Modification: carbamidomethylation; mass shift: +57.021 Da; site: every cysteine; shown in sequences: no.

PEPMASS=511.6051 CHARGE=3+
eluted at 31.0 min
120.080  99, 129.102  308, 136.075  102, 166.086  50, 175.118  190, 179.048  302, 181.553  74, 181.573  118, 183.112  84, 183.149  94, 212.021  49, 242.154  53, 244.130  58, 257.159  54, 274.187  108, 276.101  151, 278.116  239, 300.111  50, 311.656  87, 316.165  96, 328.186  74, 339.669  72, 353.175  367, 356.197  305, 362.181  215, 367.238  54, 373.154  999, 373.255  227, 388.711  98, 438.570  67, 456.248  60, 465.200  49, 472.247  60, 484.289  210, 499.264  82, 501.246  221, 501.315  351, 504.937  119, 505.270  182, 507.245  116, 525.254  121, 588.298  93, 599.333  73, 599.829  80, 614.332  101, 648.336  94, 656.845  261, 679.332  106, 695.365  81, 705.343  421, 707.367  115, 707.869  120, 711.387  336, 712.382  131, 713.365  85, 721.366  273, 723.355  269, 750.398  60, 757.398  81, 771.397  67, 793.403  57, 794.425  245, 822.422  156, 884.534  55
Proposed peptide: HRSGSPTVPIKPPC [very high, 99%]
Modifications: only the fixed ones
Molecular formula: C66H109N21O19S
Monoisotopic mass: 1531.7929 Da
Bonds covered: 9 of 13
Taxon: Homo sapiens
Peptide ends: one end was not made by the enzyme
Annotation:
* 179.048 = y1+
* 276.101 = y2+
* 373.154 = y3+
* 501.246 = y4+
* 614.332 = y5+
* 711.387 = y6+
* 356.197 = y6++
* 525.254 = b5+
* 311.656 = b6++
* 723.355 = b7+
* 362.181 = b7++
* 822.422 = b8+
* 507.245 = b5-H2O+
* 705.343 = b7-H2O+
* 353.175 = b7-H2O++
* 794.425 = a8+

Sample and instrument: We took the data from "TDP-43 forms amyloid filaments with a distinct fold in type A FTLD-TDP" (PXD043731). Source species: Homo sapiens. The protease used was chymotrypsin. Instrument = Orbitrap Eclipse; fragmentation = HCD.